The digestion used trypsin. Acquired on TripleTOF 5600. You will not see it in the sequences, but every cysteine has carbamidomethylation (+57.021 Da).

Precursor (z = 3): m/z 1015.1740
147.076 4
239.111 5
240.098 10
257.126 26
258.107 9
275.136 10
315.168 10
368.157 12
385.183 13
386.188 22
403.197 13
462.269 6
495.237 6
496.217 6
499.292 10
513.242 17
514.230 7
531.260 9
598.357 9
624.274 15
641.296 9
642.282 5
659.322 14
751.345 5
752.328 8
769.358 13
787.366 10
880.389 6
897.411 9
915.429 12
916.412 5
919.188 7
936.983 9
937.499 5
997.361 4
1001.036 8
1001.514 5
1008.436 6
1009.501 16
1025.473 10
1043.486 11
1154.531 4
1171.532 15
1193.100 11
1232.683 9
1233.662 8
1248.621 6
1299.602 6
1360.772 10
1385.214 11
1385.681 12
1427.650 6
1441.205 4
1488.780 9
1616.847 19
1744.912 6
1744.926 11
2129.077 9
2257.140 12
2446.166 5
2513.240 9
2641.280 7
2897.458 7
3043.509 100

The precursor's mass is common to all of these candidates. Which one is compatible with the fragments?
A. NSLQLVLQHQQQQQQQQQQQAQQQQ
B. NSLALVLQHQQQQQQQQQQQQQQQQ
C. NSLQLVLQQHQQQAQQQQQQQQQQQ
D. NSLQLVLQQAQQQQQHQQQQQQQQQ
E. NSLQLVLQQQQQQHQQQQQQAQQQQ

Answer: B

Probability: 0.99
Ion assignments: y_1 (147.08) | y_2-18 (257.13) | y_2-17 (258.11) | y_2 (275.14) | b_3 (315.17) | y_3-18 (385.18) | y_3 (403.20) | b_5 (499.29) | y_4-18 (513.24) | y_4-17 (514.23) | y_4 (531.26) | b_6 (598.36) | y_5-17 (642.28) | y_5 (659.32) | y_6 (787.37) | y_7 (915.43) | b_16^2+ (936.98) | b_17^2+ (1001.04) | parent-17^3+ (1009.50) | y_8 (1043.49) | y_9-17 (1154.53) | y_9 (1171.53) | b_20^2+ (1193.10) | b_11 (1232.68) | b_21-17^2+ (1248.62) | y_10 (1299.60) | b_23^2+ (1385.21) | y_11 (1427.65) | b_13 (1488.78) | b_14 (1616.85) | b_15 (1744.91) | b_18 (2129.08) | b_19 (2257.14) | y_19 (2446.17) | b_21 (2513.24) | b_22 (2641.28) | b_24 (2897.46) | parent (3043.51)